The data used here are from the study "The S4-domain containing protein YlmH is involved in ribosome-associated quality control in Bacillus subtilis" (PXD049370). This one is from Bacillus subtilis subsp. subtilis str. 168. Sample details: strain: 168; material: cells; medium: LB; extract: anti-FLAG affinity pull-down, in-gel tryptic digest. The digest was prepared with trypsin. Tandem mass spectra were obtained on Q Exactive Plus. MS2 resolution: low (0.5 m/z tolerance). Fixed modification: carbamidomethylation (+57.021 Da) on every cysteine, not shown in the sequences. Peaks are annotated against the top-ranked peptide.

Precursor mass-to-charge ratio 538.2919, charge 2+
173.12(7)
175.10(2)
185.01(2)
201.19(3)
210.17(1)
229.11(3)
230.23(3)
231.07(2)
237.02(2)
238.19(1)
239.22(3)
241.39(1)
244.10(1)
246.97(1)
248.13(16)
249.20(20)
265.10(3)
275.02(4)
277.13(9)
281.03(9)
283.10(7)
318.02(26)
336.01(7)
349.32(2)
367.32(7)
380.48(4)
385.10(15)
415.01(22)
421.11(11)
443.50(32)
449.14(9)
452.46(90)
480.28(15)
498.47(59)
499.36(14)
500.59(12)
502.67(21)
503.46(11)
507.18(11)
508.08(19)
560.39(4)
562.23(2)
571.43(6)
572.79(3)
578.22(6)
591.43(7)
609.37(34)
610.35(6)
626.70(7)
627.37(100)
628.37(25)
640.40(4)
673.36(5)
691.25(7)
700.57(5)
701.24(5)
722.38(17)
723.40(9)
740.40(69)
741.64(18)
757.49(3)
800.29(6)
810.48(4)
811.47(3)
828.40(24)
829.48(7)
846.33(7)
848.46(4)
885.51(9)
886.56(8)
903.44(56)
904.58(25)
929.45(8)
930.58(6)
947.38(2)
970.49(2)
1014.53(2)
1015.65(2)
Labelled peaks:
mz,ion
248.13,y2
385.10,y3
498.47,y4
627.37,y5
740.40,y6
903.44,y7
452.46,y7 2+
502.67,y8 2+
173.12,b2
336.01,b3
449.14,b4
578.22,b5
691.25,b6
828.40,b7
929.45,b8
480.28,y4-H2O
722.38,y6-H2O
885.51,y7-H2O
318.02,b3-H2O
560.39,b5-H2O
673.36,b6-H2O
810.48,b7-H2O
499.36,y4 isotope
628.37,y5 isotope
811.47,b7-H2O isotope
829.48,b7 isotope
904.58,y7 isotope
930.58,b8 isotope
Top hit: ATYIELHTK
Confidence: very high
Explained intensity: 65% | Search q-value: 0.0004 | From protein: 3'-5' exonuclease DinG (dinG, P54394) | Protein positions: 479-487 | Neutral mass: 1074.569 Da | Residues the ladder does not order: none